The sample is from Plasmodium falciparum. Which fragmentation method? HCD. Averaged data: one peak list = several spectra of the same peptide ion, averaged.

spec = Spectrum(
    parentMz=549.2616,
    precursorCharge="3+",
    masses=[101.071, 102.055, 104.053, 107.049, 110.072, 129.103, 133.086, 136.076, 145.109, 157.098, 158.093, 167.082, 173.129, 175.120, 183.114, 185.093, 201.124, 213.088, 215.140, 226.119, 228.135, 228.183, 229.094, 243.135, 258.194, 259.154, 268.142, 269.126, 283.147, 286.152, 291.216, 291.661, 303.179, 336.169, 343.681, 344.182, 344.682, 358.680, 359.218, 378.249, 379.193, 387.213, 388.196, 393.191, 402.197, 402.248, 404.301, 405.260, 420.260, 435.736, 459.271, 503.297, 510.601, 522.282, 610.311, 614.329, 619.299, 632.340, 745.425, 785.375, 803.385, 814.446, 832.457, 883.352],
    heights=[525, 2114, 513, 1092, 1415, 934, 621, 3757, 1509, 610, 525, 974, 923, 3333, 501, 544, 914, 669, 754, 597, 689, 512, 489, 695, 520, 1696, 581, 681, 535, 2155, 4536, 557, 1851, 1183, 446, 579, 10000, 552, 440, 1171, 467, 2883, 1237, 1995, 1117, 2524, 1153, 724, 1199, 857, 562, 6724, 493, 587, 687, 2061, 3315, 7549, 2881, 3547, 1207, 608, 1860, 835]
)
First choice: (+144.10)-NQYS(+79.97)PSLETVQR [firm]
Modifications: an iTRAQ 4-plex tag on the N-terminus and phosphorylation on S4; Formula: C64[13C]3H109N19[15N]O26P; Intensity explained: 58%; Residues the ladder does not order: Y3-P5
Peak assignments: 101.07: Imm-Q, 102.06: Imm-E, 136.08: Imm-Y, 145.11: intact tag, 157.10: int(PS-CO), 158.09: y1-NH3, 167.08: int(PS-H2O), 173.13: int(SL-CO), 175.12: y1, 183.11: int(SL-H2O), 185.09: int(PS), 201.12: int(SL), 215.14: int(LE-CO), 228.14: int(VQ), 243.14: int(LE), 259.15: b1, 286.15: y2-NH3, 303.18: y2, 344.18: int(LET), 359.22: a2, 387.21: b2, 402.25: y3, 503.30: y4, 522.28: a3, 614.33: y5-H2O, 619.30: b4-H3PO4, 632.34: y5, 745.43: y6, 803.39: b6-H3PO4, 814.45: y7-H2O, 832.46: y7, 883.35: b6-H2O